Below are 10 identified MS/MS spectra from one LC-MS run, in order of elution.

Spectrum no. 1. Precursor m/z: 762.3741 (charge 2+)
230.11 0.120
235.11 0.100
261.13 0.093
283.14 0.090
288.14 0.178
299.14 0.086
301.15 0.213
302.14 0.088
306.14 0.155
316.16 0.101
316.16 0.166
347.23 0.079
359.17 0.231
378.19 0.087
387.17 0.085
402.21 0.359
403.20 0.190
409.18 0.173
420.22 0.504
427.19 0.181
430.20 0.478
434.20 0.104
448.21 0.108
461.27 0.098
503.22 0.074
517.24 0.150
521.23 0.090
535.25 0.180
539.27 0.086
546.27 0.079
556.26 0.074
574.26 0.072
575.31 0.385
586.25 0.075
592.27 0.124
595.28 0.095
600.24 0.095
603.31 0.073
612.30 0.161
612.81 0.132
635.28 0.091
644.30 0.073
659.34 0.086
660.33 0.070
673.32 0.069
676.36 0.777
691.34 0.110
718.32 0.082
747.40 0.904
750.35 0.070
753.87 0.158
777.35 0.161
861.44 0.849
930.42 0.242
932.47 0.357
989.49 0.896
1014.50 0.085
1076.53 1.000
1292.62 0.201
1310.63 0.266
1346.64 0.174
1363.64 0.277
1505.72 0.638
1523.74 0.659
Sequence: AAASFSGANATNNTVK (confidence 0.99)
Order taken from the database: T14-K16
Fragment matches:
230.11 0.120 = internal AAS
235.11 0.100 = internal SF
261.13 0.093 = ?
283.14 0.090 = b4-H2O
288.14 0.178 = internal ASF-H2O
299.14 0.086 = ?
301.15 0.213 = b4
302.14 0.088 = ?
306.14 0.155 = internal ASF
316.16 0.101 = ?
316.16 0.166 = ?
347.23 0.079 = y3
359.17 0.231 = ?
378.19 0.087 = ?
387.17 0.085 = ?
402.21 0.359 = ?
403.20 0.190 = ?
409.18 0.173 = ?
420.22 0.504 = a5
427.19 0.181 = ?
430.20 0.478 = b5-H2O
434.20 0.104 = ?
448.21 0.108 = b5
461.27 0.098 = y4
503.22 0.074 = ?
517.24 0.150 = b6-H2O
521.23 0.090 = ?
535.25 0.180 = b6
539.27 0.086 = ?
546.27 0.079 = ?
556.26 0.074 = ?
574.26 0.072 = b7-H2O
575.31 0.385 = y5
586.25 0.075 = ?
592.27 0.124 = b7
595.28 0.095 = ?
600.24 0.095 = ?
603.31 0.073 = y12-H2O++
612.30 0.161 = y12++
612.81 0.132 = ?
635.28 0.091 = ?
644.30 0.073 = ?
659.34 0.086 = y6-NH3
660.33 0.070 = ?
673.32 0.069 = ?
676.36 0.777 = y6
691.34 0.110 = y14++
718.32 0.082 = ?
747.40 0.904 = y7
750.35 0.070 = ?
753.87 0.158 = precursor-NH3++
777.35 0.161 = b9
861.44 0.849 = y8
930.42 0.242 = ?
932.47 0.357 = y9
989.49 0.896 = y10
1014.50 0.085 = ?
1076.53 1.000 = y11
1292.62 0.201 = y13-H2O
1310.63 0.266 = y13
1346.64 0.174 = ?
1363.64 0.277 = y14-H2O
1505.72 0.638 = ?
1523.74 0.659 = precursor

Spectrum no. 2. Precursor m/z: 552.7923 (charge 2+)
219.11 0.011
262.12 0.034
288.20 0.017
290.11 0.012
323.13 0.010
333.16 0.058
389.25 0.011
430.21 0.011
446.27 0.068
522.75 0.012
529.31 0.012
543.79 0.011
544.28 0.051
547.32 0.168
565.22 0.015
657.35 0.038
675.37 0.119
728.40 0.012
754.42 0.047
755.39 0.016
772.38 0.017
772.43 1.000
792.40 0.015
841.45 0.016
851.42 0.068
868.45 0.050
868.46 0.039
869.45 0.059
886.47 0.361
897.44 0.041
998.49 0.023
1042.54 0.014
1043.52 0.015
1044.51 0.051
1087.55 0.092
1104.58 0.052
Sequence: AFNPQTGTIR (confidence 0.99)
Order taken from the database: A1-F2, I9-R10
Fragment matches:
219.11 0.011 = b2
262.12 0.034 = internal FN
288.20 0.017 = y2
290.11 0.012 = ?
323.13 0.010 = ?
333.16 0.058 = b3
389.25 0.011 = y3
430.21 0.011 = b4
446.27 0.068 = y4
522.75 0.012 = ?
529.31 0.012 = y5-H2O
543.79 0.011 = precursor-H2O++
544.28 0.051 = precursor-NH3++
547.32 0.168 = y5
565.22 0.015 = ?
657.35 0.038 = ?
675.37 0.119 = y6
728.40 0.012 = ?
754.42 0.047 = y7-H2O
755.39 0.016 = y7-NH3
772.38 0.017 = ?
772.43 1.000 = y7
792.40 0.015 = ?
841.45 0.016 = ?
851.42 0.068 = ?
868.45 0.050 = ?
868.46 0.039 = y8-H2O
869.45 0.059 = y8-NH3
886.47 0.361 = y8
897.44 0.041 = ?
998.49 0.023 = ?
1042.54 0.014 = ?
1043.52 0.015 = ?
1044.51 0.051 = ?
1087.55 0.092 = ?
1104.58 0.052 = precursor

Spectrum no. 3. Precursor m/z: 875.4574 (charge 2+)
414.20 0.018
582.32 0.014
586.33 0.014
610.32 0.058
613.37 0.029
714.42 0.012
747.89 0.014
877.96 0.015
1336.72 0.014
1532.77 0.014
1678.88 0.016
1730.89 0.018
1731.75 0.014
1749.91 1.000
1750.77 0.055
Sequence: APSTGPVPNQSTPLNAAK (confidence 0.90)
Order taken from the database: P2-S3, T4-G5, P6-V7, P8-S11, P13-A16, A17-K18
Fragment matches:
414.20 0.018 = b5
582.32 0.014 = a7
586.33 0.014 = ?
610.32 0.058 = b7
613.37 0.029 = y6
714.42 0.012 = y7
747.89 0.014 = y15++
877.96 0.015 = ?
1336.72 0.014 = y13
1532.77 0.014 = b16
1678.88 0.016 = y17
1730.89 0.018 = ?
1731.75 0.014 = ?
1749.91 1.000 = precursor
1750.77 0.055 = ?

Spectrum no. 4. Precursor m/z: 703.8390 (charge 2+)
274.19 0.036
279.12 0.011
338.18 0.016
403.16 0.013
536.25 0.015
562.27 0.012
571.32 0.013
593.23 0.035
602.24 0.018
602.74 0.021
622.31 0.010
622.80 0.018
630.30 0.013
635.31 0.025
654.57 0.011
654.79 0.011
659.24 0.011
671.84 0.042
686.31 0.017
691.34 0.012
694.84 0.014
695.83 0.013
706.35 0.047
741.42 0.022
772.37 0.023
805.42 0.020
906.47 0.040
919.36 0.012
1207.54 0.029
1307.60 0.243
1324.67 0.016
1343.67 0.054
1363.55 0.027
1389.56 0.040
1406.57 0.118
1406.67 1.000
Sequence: VPSGC(cam)TGIVM(ox)DVR (confidence 0.99)
Order taken from the database: P2-S3, G4-C5, G7-I8, M10-D11, V12-R13
Fragment matches:
274.19 0.036 = y2
279.12 0.011 = ?
338.18 0.016 = ?
403.16 0.013 = ?
536.25 0.015 = y4
562.27 0.012 = y10++
571.32 0.013 = ?
593.23 0.035 = ?
602.24 0.018 = ?
602.74 0.021 = ?
622.31 0.010 = ?
622.80 0.018 = ?
630.30 0.013 = ?
635.31 0.025 = y5
654.57 0.011 = ?
654.79 0.011 = ?
659.24 0.011 = ?
671.84 0.042 = precursor-CH4SO++
686.31 0.017 = ?
691.34 0.012 = ?
694.84 0.014 = precursor-H2O++
695.83 0.013 = ?
706.35 0.047 = ?
741.42 0.022 = y7-CH4SO
772.37 0.023 = b8
805.42 0.020 = y7
906.47 0.040 = y8
919.36 0.012 = ?
1207.54 0.029 = ?
1307.60 0.243 = y12
1324.67 0.016 = ?
1343.67 0.054 = ?
1363.55 0.027 = ?
1389.56 0.040 = ?
1406.57 0.118 = ?
1406.67 1.000 = precursor

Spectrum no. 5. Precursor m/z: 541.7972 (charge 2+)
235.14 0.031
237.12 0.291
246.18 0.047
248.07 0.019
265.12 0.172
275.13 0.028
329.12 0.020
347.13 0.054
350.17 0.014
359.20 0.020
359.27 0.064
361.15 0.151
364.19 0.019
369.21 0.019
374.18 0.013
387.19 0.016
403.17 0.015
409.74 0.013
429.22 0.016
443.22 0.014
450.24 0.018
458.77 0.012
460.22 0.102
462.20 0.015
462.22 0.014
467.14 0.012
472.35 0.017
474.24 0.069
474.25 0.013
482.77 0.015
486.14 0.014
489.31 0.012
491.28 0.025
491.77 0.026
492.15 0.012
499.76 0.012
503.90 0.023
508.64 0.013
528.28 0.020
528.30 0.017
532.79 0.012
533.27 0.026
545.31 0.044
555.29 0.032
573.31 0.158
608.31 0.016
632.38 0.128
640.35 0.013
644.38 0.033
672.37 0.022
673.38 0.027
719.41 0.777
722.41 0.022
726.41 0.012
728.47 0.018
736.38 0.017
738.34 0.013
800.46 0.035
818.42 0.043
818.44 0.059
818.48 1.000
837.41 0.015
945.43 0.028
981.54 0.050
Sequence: TYVSC(cam)LIVK (confidence 0.99)
Order taken from the database: V8-K9
Fragment matches:
235.14 0.031 = ?
237.12 0.291 = a2
246.18 0.047 = y2
248.07 0.019 = internal SC(cam)
265.12 0.172 = b2
275.13 0.028 = ?
329.12 0.020 = internal VSC(cam)-H2O
347.13 0.054 = internal VSC(cam)
350.17 0.014 = internal YVS
359.20 0.020 = ?
359.27 0.064 = y3
361.15 0.151 = internal SC(cam)L
364.19 0.019 = b3
369.21 0.019 = ?
374.18 0.013 = ?
387.19 0.016 = ?
403.17 0.015 = ?
409.74 0.013 = y7++
429.22 0.016 = ?
443.22 0.014 = ?
450.24 0.018 = ?
458.77 0.012 = ?
460.22 0.102 = internal VSC(cam)L
462.20 0.015 = ?
462.22 0.014 = ?
467.14 0.012 = ?
472.35 0.017 = y4
474.24 0.069 = internal SC(cam)LI
474.25 0.013 = ?
482.77 0.015 = y8-NH3++
486.14 0.014 = ?
489.31 0.012 = ?
491.28 0.025 = y8++
491.77 0.026 = ?
492.15 0.012 = ?
499.76 0.012 = ?
503.90 0.023 = ?
508.64 0.013 = ?
528.28 0.020 = ?
528.30 0.017 = ?
532.79 0.012 = precursor-H2O++
533.27 0.026 = ?
545.31 0.044 = ?
555.29 0.032 = ?
573.31 0.158 = ?
608.31 0.016 = ?
632.38 0.128 = y5
640.35 0.013 = ?
644.38 0.033 = ?
672.37 0.022 = ?
673.38 0.027 = ?
719.41 0.777 = y6
722.41 0.022 = ?
726.41 0.012 = ?
728.47 0.018 = ?
736.38 0.017 = ?
738.34 0.013 = ?
800.46 0.035 = y7-H2O
818.42 0.043 = ?
818.44 0.059 = ?
818.48 1.000 = y7
837.41 0.015 = b7
945.43 0.028 = ?
981.54 0.050 = y8

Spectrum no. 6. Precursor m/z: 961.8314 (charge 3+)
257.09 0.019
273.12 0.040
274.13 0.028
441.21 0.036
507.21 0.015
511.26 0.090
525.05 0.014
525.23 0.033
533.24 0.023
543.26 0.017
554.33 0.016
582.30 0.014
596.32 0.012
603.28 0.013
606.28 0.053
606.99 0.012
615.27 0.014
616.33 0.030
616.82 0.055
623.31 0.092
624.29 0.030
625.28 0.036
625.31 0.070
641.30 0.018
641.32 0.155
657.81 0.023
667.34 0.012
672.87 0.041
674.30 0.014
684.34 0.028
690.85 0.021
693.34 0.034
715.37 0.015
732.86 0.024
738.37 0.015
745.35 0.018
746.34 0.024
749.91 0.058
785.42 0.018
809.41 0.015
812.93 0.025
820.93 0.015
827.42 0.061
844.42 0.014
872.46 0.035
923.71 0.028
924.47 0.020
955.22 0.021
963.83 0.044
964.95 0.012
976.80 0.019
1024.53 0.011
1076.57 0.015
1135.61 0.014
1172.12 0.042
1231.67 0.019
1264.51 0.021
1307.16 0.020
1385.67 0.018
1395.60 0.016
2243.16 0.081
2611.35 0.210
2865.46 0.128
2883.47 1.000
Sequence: QGSPATVPAEFSAAAPGLPLPADANHAAVR (confidence 0.90)
Order taken from the database: Q1-S3, P4-A5, T6-V7, E10-A14, P16-G17, P19-L20, A22-R30
Fragment matches:
257.09 0.019 = ?
273.12 0.040 = b3
274.13 0.028 = ?
441.21 0.036 = b5
507.21 0.015 = ?
511.26 0.090 = y10++
525.05 0.014 = ?
525.23 0.033 = b6-NH3
533.24 0.023 = ?
543.26 0.017 = ?
554.33 0.016 = ?
582.30 0.014 = ?
596.32 0.012 = ?
603.28 0.013 = internal PAEFSA
606.28 0.053 = ?
606.99 0.012 = ?
615.27 0.014 = ?
616.33 0.030 = y12++
616.82 0.055 = ?
623.31 0.092 = b7-H2O
624.29 0.030 = b7-NH3
625.28 0.036 = ?
625.31 0.070 = ?
641.30 0.018 = ?
641.32 0.155 = b7
657.81 0.023 = ?
667.34 0.012 = ?
672.87 0.041 = y13++
674.30 0.014 = ?
684.34 0.028 = ?
690.85 0.021 = ?
693.34 0.034 = ?
715.37 0.015 = ?
732.86 0.024 = ?
738.37 0.015 = b8
745.35 0.018 = ?
746.34 0.024 = ?
749.91 0.058 = y15++
785.42 0.018 = y16++
809.41 0.015 = b9
812.93 0.025 = ?
820.93 0.015 = ?
827.42 0.061 = ?
844.42 0.014 = ?
872.46 0.035 = ?
923.71 0.028 = ?
924.47 0.020 = y9
955.22 0.021 = ?
963.83 0.044 = ?
964.95 0.012 = ?
976.80 0.019 = ?
1024.53 0.011 = ?
1076.57 0.015 = ?
1135.61 0.014 = ?
1172.12 0.042 = ?
1231.67 0.019 = y12
1264.51 0.021 = ?
1307.16 0.020 = ?
1385.67 0.018 = b15
1395.60 0.016 = ?
2243.16 0.081 = y23
2611.35 0.210 = y27
2865.46 0.128 = ?
2883.47 1.000 = precursor

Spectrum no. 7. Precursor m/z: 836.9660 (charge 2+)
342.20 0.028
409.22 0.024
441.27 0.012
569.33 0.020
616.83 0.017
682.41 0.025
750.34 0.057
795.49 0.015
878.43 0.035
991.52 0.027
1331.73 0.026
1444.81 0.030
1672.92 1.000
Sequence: VELVQILKPEDSFR (confidence 0.99)
Order taken from the database: V1-E2, P9-D11, S12-R14
Fragment matches:
342.20 0.028 = b3
409.22 0.024 = y3
441.27 0.012 = b4
569.33 0.020 = b5
616.83 0.017 = y10++
682.41 0.025 = b6
750.34 0.057 = y6
795.49 0.015 = b7
878.43 0.035 = y7
991.52 0.027 = y8
1331.73 0.026 = y11
1444.81 0.030 = y12
1672.92 1.000 = precursor

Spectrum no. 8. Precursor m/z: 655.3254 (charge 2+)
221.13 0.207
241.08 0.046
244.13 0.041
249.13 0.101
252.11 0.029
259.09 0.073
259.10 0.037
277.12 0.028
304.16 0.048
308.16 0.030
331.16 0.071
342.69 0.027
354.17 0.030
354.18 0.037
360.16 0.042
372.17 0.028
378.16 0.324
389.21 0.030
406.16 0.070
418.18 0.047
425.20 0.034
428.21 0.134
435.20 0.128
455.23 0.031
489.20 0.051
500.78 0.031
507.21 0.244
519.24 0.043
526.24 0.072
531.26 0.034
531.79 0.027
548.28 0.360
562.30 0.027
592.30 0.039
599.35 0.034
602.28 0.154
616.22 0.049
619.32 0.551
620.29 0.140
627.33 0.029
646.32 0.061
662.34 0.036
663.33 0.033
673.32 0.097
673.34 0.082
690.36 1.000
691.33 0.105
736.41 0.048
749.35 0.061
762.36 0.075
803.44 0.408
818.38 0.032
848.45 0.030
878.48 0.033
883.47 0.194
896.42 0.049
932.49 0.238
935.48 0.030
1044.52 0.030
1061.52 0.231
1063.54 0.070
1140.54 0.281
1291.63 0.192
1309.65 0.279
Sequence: TFEELAAIMER (confidence 0.99)
Order taken from the database: T1-F2, E10-R11
Fragment matches:
221.13 0.207 = a2
241.08 0.046 = ?
244.13 0.041 = ?
249.13 0.101 = b2
252.11 0.029 = ?
259.09 0.073 = internal EE
259.10 0.037 = ?
277.12 0.028 = internal FE
304.16 0.048 = y2
308.16 0.030 = ?
331.16 0.071 = ?
342.69 0.027 = ?
354.17 0.030 = ?
354.18 0.037 = ?
360.16 0.042 = b3-H2O
372.17 0.028 = ?
378.16 0.324 = b3
389.21 0.030 = ?
406.16 0.070 = internal FEE
418.18 0.047 = y3-NH3
425.20 0.034 = ?
428.21 0.134 = ?
435.20 0.128 = y3
455.23 0.031 = ?
489.20 0.051 = b4-H2O
500.78 0.031 = ?
507.21 0.244 = b4
519.24 0.043 = ?
526.24 0.072 = ?
531.26 0.034 = y4-NH3
531.79 0.027 = ?
548.28 0.360 = y4
562.30 0.027 = ?
592.30 0.039 = a5
599.35 0.034 = ?
602.28 0.154 = b5-H2O
616.22 0.049 = ?
619.32 0.551 = y5
620.29 0.140 = b5
627.33 0.029 = ?
646.32 0.061 = precursor-H2O++
662.34 0.036 = ?
663.33 0.033 = a6
673.32 0.097 = b6-H2O
673.34 0.082 = ?
690.36 1.000 = y6
691.33 0.105 = b6
736.41 0.048 = ?
749.35 0.061 = ?
762.36 0.075 = b7
803.44 0.408 = y7
818.38 0.032 = ?
848.45 0.030 = ?
878.48 0.033 = ?
883.47 0.194 = ?
896.42 0.049 = ?
932.49 0.238 = y8
935.48 0.030 = ?
1044.52 0.030 = ?
1061.52 0.231 = y9
1063.54 0.070 = ?
1140.54 0.281 = ?
1291.63 0.192 = ?
1309.65 0.279 = precursor
Likely also present: VAPFFSLC(cam)DVR, 2+, precursor 655.83. Ions: y3 389.21, b5 562.30, y7 896.42, y9 1140.54

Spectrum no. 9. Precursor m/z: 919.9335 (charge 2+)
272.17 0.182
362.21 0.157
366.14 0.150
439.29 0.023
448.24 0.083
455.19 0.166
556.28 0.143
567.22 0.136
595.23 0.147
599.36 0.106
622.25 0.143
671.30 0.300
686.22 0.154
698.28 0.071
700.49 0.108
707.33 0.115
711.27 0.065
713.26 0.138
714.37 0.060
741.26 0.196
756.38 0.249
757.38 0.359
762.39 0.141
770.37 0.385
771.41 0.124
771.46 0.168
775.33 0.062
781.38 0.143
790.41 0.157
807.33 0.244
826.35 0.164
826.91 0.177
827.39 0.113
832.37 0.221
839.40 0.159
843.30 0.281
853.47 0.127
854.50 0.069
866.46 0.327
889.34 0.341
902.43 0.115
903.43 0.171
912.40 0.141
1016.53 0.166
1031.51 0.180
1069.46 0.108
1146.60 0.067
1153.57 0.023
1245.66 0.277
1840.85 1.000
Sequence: ADEMFTILM(ox)GDVVEPR (confidence 0.95); alternatively ADEM(ox)FTILMGDVVEPR (confidence 0.05)
Localization is not certain.
Order taken from the database: A1-D2, M4-F5, T6-I7, L8-M9, V12-E14, P15-R16
Fragment matches (top candidate):
272.17 0.182 = y2
362.21 0.157 = ?
366.14 0.150 = ?
439.29 0.023 = ?
448.24 0.083 = ?
455.19 0.166 = ?
556.28 0.143 = ?
567.22 0.136 = ?
595.23 0.147 = ?
599.36 0.106 = y5
622.25 0.143 = ?
671.30 0.300 = ?
686.22 0.154 = ?
698.28 0.071 = ?
700.49 0.108 = ?
707.33 0.115 = ?
711.27 0.065 = ?
713.26 0.138 = ?
714.37 0.060 = y6
741.26 0.196 = ?
756.38 0.249 = ?
757.38 0.359 = ?
762.39 0.141 = y13++
770.37 0.385 = ?
771.41 0.124 = y7
771.46 0.168 = ?
775.33 0.062 = ?
781.38 0.143 = ?
790.41 0.157 = ?
807.33 0.244 = ?
826.35 0.164 = ?
826.91 0.177 = y14++
827.39 0.113 = ?
832.37 0.221 = ?
839.40 0.159 = ?
843.30 0.281 = ?
853.47 0.127 = ?
854.50 0.069 = ?
866.46 0.327 = ?
889.34 0.341 = ?
902.43 0.115 = ?
903.43 0.171 = b8-H2O
912.40 0.141 = ?
1016.53 0.166 = ?
1031.51 0.180 = y9
1069.46 0.108 = ?
1146.60 0.067 = ?
1153.57 0.023 = ?
1245.66 0.277 = y11
1840.85 1.000 = ?

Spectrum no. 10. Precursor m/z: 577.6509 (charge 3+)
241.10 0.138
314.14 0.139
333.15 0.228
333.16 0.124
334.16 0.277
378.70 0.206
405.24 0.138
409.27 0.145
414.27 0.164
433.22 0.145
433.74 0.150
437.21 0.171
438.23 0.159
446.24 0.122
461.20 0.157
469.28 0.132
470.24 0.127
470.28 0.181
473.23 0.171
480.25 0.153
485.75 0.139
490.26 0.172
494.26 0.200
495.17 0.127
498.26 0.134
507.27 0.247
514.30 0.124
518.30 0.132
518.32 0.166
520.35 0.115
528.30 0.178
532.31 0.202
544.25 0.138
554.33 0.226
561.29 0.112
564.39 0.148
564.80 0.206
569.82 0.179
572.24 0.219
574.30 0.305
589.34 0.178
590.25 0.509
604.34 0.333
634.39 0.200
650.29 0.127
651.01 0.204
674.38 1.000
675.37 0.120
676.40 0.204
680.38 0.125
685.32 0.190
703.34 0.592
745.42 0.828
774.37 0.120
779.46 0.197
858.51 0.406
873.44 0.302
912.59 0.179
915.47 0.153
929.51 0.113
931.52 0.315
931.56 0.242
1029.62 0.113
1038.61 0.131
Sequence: EQFGQLVALAAAQVTGK (confidence 0.90)
Order taken from the database: E1-Q5, V7-A8, Q13-K17
Fragment matches:
241.10 0.138 = ?
314.14 0.139 = ?
333.15 0.228 = internal QFG
333.16 0.124 = ?
334.16 0.277 = ?
378.70 0.206 = ?
405.24 0.138 = ?
409.27 0.145 = ?
414.27 0.164 = ?
433.22 0.145 = ?
433.74 0.150 = ?
437.21 0.171 = ?
438.23 0.159 = ?
446.24 0.122 = internal FGQL
461.20 0.157 = ?
469.28 0.132 = ?
470.24 0.127 = ?
470.28 0.181 = ?
473.23 0.171 = ?
480.25 0.153 = ?
485.75 0.139 = ?
490.26 0.172 = ?
494.26 0.200 = ?
495.17 0.127 = ?
498.26 0.134 = ?
507.27 0.247 = ?
514.30 0.124 = y5-H2O
518.30 0.132 = ?
518.32 0.166 = ?
520.35 0.115 = ?
528.30 0.178 = ?
532.31 0.202 = y5
544.25 0.138 = ?
554.33 0.226 = ?
561.29 0.112 = ?
564.39 0.148 = ?
564.80 0.206 = ?
569.82 0.179 = ?
572.24 0.219 = b5-H2O
574.30 0.305 = ?
589.34 0.178 = ?
590.25 0.509 = b5
604.34 0.333 = ?
634.39 0.200 = ?
650.29 0.127 = ?
651.01 0.204 = ?
674.38 1.000 = y7
675.37 0.120 = ?
676.40 0.204 = ?
680.38 0.125 = ?
685.32 0.190 = b6-H2O
703.34 0.592 = b6
745.42 0.828 = y8
774.37 0.120 = ?
779.46 0.197 = ?
858.51 0.406 = y9
873.44 0.302 = b8
912.59 0.179 = ?
915.47 0.153 = ?
929.51 0.113 = ?
931.52 0.315 = ?
931.56 0.242 = ?
1029.62 0.113 = ?
1038.61 0.131 = ?

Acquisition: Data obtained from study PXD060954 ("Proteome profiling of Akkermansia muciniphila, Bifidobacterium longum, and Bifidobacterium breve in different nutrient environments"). The sample originates from Akkermansia muciniphila ATCC BAA-835. The study asks how glycans shape growth and protein expression of Akkermansia muciniphila, Bifidobacterium breve and Bifidobacterium longum in monoculture and pairwise co-culture. Cultures were grown anaerobically for 24 h in BHI base medium alone or with glucose + N-acetylglucosamine, mucin or arabinoxylan, with three biological replicates each, and analysed by label-free proteomics. Experimental condition: strain: ATCC BAA-835; treatment: monoculture; medium: BHI base medium; material: cell pellet; time: 24 h. The proteins were cleaved with trypsin. The data come from timsTOF Pro.